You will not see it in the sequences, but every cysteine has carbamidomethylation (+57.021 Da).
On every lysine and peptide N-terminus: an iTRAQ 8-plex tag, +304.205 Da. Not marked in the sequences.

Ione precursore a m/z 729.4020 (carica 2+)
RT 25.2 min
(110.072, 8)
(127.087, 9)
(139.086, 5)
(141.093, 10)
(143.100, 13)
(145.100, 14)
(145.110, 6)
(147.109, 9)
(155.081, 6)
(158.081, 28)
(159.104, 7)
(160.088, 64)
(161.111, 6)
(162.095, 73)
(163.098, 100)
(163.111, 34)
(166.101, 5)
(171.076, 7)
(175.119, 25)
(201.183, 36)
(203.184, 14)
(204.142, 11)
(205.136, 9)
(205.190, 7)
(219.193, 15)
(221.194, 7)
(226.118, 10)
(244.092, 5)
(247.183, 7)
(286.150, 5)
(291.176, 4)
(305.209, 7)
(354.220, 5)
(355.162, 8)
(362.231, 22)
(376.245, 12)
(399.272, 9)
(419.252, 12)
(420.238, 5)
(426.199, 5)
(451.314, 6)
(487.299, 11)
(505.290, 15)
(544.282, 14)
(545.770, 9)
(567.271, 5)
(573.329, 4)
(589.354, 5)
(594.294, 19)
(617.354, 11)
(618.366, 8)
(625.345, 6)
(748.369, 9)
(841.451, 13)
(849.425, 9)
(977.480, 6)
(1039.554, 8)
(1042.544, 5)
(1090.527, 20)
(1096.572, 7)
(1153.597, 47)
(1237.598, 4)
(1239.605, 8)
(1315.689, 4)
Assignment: GGPTPQEAIQR
How sure: 90%
Modified residues: only the fixed ones | Molecular formula: C55[13C]7H104N19[15N]O20 | Monoisotopic mass: 1456.7941 Da | Backbone bonds with an ion: 6 of 10 | Observed mass: 1456.789 Da | Order not shown by the fragments: P3-T4, P5-E7, I9-Q10
Assignments: y1 175.119, b1 362.231, y7 841.451, b2 419.252, y4 487.299, b4 617.354, y9 1039.554, y10 1096.572, b8 1042.544, y2-NH3 286.150

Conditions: Taxonomy: Homo sapiens. Enzymatic digestion was performed using trypsin. The instrument in this experiment was Q Exactive.